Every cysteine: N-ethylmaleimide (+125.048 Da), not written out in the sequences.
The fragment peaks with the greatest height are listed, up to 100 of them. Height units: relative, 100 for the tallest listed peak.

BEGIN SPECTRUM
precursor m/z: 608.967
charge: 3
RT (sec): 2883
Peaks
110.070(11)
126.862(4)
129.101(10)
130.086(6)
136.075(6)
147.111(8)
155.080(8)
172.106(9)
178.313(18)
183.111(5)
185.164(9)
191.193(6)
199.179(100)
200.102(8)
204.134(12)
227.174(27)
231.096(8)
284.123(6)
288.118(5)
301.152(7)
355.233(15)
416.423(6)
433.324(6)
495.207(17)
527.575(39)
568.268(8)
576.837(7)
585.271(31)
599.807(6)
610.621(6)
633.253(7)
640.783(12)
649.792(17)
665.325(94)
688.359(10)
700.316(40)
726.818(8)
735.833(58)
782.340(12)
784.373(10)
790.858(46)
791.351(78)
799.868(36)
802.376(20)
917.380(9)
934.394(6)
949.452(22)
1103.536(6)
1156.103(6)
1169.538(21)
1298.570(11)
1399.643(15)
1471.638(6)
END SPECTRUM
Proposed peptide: LIQATEGYFHPSNYGK
Conf.: almost certain, 99%
Modifications: none | Elemental formula: C84H121N21O25 | Calculated monoisotopic mass: 1823.8842 Da | Matched intensity: 79%
Identified fragments: 110.070 is imm. H, 129.101 is y1-H2O, 130.086 is y1-NH3, 136.075 is imm. Y, 147.111 is y1, 172.106 is internal-QA-CO, 199.179 is a2, 200.102 is internal-QA, 204.134 is y2, 227.174 is b2, 231.096 is internal-TE, 288.118 is internal-TEG, 301.152 is internal-QAT, 355.233 is b3, 568.268 is y5, 585.271 is y10 2+, 640.783 is y11-H2O 2+, 649.792 is y11 2+, 665.325 is y6, 700.316 is y12 2+, 726.818 is y13-H2O 2+, 735.833 is y13 2+, 784.373 is y7-H2O, 790.858 is y14-H2O 2+, 791.351 is y14-NH3 2+, 799.868 is y14 2+, 802.376 is y7, 949.452 is y8, 1169.538 is y10, 1298.570 is y11, 1399.643 is y12

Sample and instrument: Species in the dataset: Yarrowia lipolytica and Rhodotorula toruloides. Sample conditions: strain: IFO0880; material: cells; method: label-free data-dependent acquisition, Orbitrap Fusion Lumos. enzyme=trypsin. Tandem mass spectra were obtained by HCD.